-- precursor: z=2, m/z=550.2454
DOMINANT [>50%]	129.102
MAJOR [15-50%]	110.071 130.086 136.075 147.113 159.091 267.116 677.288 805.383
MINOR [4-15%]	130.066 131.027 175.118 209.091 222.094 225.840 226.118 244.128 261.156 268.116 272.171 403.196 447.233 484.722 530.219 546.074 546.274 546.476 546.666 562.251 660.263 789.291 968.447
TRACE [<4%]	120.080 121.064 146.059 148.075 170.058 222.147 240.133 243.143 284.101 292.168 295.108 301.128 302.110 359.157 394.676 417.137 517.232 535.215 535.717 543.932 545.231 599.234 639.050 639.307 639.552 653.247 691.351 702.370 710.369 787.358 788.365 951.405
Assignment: MYKDDWNK
How sure: confident
Close rivals: none
Molecular formula: C49H70N12O15S
Matched intensity: 67%
Cleavages seen: 6 of 7
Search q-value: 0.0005
Neutral mass: 1098.476 Da
Residues the ladder does not order: none
Ion assignments:
ion	m/z
y1-H2O	129.102
y1-NH3	130.086
immonium Y	136.075
y1	147.113
immonium W	159.091
y2-H2O	243.143
y2-NH3	244.128
y2	261.156
a2	267.116
YK internal	292.168
b2	295.108
WN internal	301.128
DW internal	302.110
KDD internal	359.157
y6-NH3++	394.676
y6++	403.196
DDW internal	417.137
y3	447.233
y7++	484.722
y4-NH3	545.231
y5-NH3	660.263
y5	677.288
y6-NH3	788.365
y6	805.383
y7-NH3	951.405
y7	968.447

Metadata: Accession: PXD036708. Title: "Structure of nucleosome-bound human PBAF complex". Organism: Homo sapiens. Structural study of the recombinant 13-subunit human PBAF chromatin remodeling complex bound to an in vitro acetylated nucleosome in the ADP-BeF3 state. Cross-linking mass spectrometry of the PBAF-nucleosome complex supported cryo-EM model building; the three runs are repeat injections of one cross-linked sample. Sample details: strain: Expi293F; material: purified recombinant PBAF complex bound to acetylated nucleosome; treatment: DSS cross-linking with ADP-BeF3. Peptides were produced with trypsin as the protease. Spectra were acquired by HCD fragmentation; the instrument was Q Exactive.